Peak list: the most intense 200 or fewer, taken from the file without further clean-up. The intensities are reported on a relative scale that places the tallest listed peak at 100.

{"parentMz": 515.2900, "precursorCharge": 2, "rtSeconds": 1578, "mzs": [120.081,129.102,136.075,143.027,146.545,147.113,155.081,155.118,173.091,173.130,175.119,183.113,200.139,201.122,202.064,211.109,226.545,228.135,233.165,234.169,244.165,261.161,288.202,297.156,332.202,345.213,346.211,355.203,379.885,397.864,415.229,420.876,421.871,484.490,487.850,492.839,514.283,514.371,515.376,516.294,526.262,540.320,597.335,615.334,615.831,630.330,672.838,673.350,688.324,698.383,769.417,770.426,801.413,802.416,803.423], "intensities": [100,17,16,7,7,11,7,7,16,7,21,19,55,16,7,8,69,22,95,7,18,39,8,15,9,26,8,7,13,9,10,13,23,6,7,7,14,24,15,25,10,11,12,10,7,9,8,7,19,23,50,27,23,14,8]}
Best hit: FLATGPAQPK (confidence 99%)
Error: -0.0 ppm
Intensity explained: 45%
Bonds covered: 6 of 9
Source protein: Aminopeptidase (FOMPIDRAFT_1169421, S8DMV1)
Protein positions: 502-511
Interpreted peaks: y1 +K (147.113) | y2 +P (244.165) | y5 +PAQ (540.320) | y6 +G (597.335) | y7 +T (698.383) | y8 +A (769.417) | b2 +FL (261.161) | b3 +A (332.202) | y1-H2O (129.102) | y3-NH3 (355.203) | b4-H2O (415.229) | a2 (233.165) | int. GP (155.081) | int. AT (173.091) | int. PAQ (297.156) | imm(F) (120.081) | a2 isotope (234.169) | y8 isotope (770.426)

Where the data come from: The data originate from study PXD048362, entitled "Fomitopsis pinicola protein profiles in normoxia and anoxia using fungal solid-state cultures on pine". Species of origin: Fomitopsis pinicola. Proteins were subjected to digestion with trypsin. Note that the instrument was Orbitrap Exploris 480.